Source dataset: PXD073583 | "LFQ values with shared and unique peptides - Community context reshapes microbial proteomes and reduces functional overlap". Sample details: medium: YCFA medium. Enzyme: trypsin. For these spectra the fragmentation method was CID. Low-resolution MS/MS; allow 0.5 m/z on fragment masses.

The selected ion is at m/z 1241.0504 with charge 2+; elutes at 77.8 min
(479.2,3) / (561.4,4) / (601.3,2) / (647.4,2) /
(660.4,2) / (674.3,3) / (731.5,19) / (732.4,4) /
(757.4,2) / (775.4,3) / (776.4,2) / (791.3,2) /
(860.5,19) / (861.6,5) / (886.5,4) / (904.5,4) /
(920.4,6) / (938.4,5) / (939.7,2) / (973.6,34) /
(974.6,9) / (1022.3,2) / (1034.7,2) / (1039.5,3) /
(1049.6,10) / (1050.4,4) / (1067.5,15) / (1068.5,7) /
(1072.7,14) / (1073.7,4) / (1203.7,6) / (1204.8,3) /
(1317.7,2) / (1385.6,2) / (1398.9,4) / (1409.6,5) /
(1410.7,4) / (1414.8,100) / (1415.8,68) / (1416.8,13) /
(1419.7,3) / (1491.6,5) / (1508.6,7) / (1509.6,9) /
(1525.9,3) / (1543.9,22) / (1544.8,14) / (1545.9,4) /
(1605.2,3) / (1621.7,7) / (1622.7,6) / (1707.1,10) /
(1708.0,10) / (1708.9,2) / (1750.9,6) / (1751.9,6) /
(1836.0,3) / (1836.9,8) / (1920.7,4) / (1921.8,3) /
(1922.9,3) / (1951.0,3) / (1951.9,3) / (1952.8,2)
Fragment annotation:
561.4: y5
674.3: y6
731.5: y7
732.4: y7 13C
757.4: b6-H2O
775.4: b6
776.4: b6 13C
860.5: y8
861.6: y8 13C
920.4: b7-H2O
938.4: b7
973.6: y9
974.6: y9 13C
1039.5: a8
1049.6: b8-H2O
1050.4: b8-H2O 13C
1067.5: b8
1068.5: b8 13C
1072.7: y10
1073.7: y10 13C
1203.7: y11
1204.8: y11 13C
1317.7: y12
1409.6: b11
1410.7: b11 13C
1414.8: y13
1415.8: y13 13C
1491.6: b12-NH3
1508.6: b12
1525.9: y14-H2O
1543.9: y14
1544.8: y14 13C
1621.7: b13
1622.7: b13 13C
1707.1: y15
1708.0: y15 13C
1750.9: b14
1751.9: b14 13C
1836.0: y16
1951.0: y17
1951.9: y17 13C
Best candidate: YGFYDEYEPNMVLEGIEGAER (high, 99%)
Modifications: none | Calculated monoisotopic mass: 2480.0842 Da | Error: +0.8 ppm | Matched intensity: 84% | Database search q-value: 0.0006 | Protein: Phosphoglucomutase (SAMN02745229_01555, A0A1M5YL40) | Protein positions: 457-477 | Organism: Butyrivibrio fibrisolvens | Measured neutral mass: 2480.086 Da | Order taken from the database: Y1-Y4, E17-R21